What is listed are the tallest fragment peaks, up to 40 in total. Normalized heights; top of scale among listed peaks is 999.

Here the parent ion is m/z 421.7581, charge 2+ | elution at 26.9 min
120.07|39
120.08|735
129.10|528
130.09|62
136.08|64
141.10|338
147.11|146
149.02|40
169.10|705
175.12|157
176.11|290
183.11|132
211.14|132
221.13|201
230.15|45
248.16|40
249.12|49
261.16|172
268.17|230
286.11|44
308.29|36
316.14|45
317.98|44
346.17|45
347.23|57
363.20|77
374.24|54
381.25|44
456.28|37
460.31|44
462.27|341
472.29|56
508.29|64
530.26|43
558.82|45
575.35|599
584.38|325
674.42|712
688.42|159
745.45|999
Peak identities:
175.12: y1
363.20: y3
462.27: y4
575.35: y5
674.42: y6
745.45: y7
169.10: b2
268.17: b3
381.25: b4
346.17: y3-NH3
141.10: a2
Plausible peptides: {"PAVLVTSR": 0.99}
Elemental formula: C37H67N11O11
Intensity explained: 53%
Backbone bonds with an ion: 6 of 7
From protein: HCLS1-binding protein 3 (HS1BP3, Q53T59)
Protein's organism: Homo sapiens
Residues whose order the peaks leave open: T6-S7

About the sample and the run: The material is from Homo sapiens. Which fragmentation method? HCD.